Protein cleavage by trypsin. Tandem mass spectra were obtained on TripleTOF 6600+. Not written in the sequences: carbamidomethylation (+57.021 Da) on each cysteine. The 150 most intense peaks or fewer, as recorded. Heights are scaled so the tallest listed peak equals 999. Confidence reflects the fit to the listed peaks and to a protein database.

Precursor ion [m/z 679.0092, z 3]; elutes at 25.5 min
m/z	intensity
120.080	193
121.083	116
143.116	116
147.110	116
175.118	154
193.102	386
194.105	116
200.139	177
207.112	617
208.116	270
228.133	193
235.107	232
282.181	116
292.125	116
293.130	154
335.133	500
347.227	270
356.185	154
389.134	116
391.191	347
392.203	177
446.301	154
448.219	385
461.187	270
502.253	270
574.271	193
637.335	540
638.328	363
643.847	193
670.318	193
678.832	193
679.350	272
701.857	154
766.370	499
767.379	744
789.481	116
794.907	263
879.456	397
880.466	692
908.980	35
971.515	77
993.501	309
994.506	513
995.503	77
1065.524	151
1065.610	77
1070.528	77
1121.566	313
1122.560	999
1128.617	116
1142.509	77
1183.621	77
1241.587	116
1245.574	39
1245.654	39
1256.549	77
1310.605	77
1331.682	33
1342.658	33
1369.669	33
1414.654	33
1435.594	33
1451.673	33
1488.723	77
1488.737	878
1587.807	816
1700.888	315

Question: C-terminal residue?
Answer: Lysine (K).

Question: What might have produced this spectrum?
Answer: GYNLVSDGTDSHMVLVSLK
Confidence: 99%

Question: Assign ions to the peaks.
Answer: 147.110 [y(1)]; 347.227 [y(3)]; 446.301 [y(4)]; 789.481 [y(7)]; 1128.617 [y(10)]; 643.847 [y(12)^2+]; 1488.737 [y(14)]; 1587.807 [y(15)]; 1700.888 [y(16)]; 335.133 [b(3)]; 448.219 [b(4)]
Apparently also in the isolation window: SFGANLEFVTDR (2+), giving 175.118 [y(1)]; 235.107 [b(2)]; 391.191 [y(3)]; 637.335 [y(5)]; 766.370 [y(6)]; 879.456 [y(7)]; 993.501 [y(8)]; 1121.566 [y(10)]